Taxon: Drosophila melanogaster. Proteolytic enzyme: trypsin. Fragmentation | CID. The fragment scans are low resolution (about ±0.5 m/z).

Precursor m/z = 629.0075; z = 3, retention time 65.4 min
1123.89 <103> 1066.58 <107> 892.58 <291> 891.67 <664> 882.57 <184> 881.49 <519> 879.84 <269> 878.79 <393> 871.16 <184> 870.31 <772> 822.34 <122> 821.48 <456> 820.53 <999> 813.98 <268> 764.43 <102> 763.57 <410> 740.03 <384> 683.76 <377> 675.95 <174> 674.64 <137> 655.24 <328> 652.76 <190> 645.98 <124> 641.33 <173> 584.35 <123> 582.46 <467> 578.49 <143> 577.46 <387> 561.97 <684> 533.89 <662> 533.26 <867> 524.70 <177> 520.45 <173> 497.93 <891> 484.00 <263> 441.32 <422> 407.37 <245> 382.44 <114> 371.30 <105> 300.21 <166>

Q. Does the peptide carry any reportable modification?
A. Yes, this peptide has oxidation on M4.

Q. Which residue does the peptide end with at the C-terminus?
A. The residue is lysine (K).

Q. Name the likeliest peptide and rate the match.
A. HLLM(+15.99)APSDIAGWGIFLK, 0.99

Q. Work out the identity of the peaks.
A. y3 = 407.37 | y4 = 520.45 | y5 = 577.46 | y6 = 763.57 | y6(2+) = 382.44 | y7 = 820.53 | y8 = 891.67 | y12(2+) = 652.76 | b5 = 582.46 | b8 = 881.49 | b8(2+) = 441.32 | b9(2+) = 497.93 | b10(2+) = 533.26 | b11(2+) = 561.97 | b12(2+) = 655.24 | b13(2+) = 683.76 | b14(2+) = 740.03 | b16(2+) = 870.31 | b12-H2O(2+) = 645.98 | b13-H2O(2+) = 674.64 | y5 M+1 = 578.49 | y6 M+1 = 764.43 | y7 M+1 = 821.48 | b8 M+1 = 882.57 | y8 M+1 = 892.58

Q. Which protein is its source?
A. Histone-lysine N-methyltransferase E(z) (E(z), P42124), residues 627 to 643.

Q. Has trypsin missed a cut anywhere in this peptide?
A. The peptide contains none.

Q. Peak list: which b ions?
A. b5, b8, b9, b10, b11, b12, b13, b14 and b16.

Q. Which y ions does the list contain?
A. y3, y4, y5, y6, y7, y8 and y12.